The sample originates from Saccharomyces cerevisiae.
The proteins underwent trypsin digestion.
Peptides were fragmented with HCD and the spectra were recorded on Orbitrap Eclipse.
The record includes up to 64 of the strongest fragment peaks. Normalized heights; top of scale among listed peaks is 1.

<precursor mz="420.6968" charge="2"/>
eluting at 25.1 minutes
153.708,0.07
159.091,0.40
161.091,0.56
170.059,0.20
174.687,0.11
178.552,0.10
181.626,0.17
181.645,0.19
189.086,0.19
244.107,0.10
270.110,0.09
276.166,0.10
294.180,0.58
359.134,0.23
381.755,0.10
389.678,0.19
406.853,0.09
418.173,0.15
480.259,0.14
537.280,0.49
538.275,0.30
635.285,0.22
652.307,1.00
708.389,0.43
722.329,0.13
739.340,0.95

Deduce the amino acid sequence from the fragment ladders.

Charge 2+ and m/z 420.6968 put the neutral mass of the precursor at 839.379 Da.

y series, reading in from the C-terminus, initial value water plus a proton (19.018):
y2 294.180: +275.162 = a gap that may be F + K (this step gives no order)
y3 480.259: +186.079 = W
y4 537.280: +57.021 = G
y5 652.307: +115.027 = D
y6 739.340: +87.033 = S
The gap from the last y ion to the whole peptide (MH+) is 101.05, which corresponds to T

That gives TSDGW[gap 275.162]; these steps do not settle the rest.

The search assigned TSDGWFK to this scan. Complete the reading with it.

Gap 275.162 -> FK (275.163)
The whole peptide comes to 839.381 Da, against 839.379 measured.

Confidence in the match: 0.99
Peak assignments:
159.091 imm W
161.091 a2
189.086 b2
244.107 GW internal
294.180 y2
359.134 DGW internal
480.259 y3
537.280 y4
635.285 y5-NH3
652.307 y5
739.340 y6